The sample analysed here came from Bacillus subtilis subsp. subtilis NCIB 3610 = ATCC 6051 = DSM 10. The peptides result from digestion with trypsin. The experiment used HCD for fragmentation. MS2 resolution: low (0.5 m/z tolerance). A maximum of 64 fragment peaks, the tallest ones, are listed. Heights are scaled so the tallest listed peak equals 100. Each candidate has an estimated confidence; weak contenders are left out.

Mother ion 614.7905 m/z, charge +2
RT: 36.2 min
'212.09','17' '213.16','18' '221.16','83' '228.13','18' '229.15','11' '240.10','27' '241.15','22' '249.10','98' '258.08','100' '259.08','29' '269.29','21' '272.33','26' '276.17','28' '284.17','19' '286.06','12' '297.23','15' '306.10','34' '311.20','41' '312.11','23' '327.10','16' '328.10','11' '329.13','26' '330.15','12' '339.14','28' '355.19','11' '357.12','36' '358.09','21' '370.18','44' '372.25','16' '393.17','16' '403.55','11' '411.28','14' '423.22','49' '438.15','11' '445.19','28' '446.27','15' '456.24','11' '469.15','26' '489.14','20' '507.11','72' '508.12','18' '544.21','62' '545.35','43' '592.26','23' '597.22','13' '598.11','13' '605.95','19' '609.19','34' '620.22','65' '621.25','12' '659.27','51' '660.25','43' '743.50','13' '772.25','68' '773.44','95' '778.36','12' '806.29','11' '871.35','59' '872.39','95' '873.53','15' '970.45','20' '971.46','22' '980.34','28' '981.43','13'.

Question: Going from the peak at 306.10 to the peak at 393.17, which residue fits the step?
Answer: The distance between the peaks is 87.07, which fits the residue mass of serine (S), 87.03.

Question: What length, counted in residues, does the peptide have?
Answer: A total of 10 residues.

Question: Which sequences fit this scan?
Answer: (-17.03)-QHGSNIWFEK
Probability correct: 99%

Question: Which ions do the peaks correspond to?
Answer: a2 at 221.16; b2 at 249.10; y2 at 276.17; b3 at 306.10; b4 at 393.17; y3 at 423.22; b5-H2O at 489.14; b5 at 507.11; b5 iso1 at 508.12; y4-NH3 or a6 at 592.26; precursor-H2O^2+ at 605.95; y4 at 609.19; b6 at 620.22; b6 iso1 at 621.25; a7 at 778.36; b7 at 806.29; y8 at 980.34; y8 iso1 at 981.43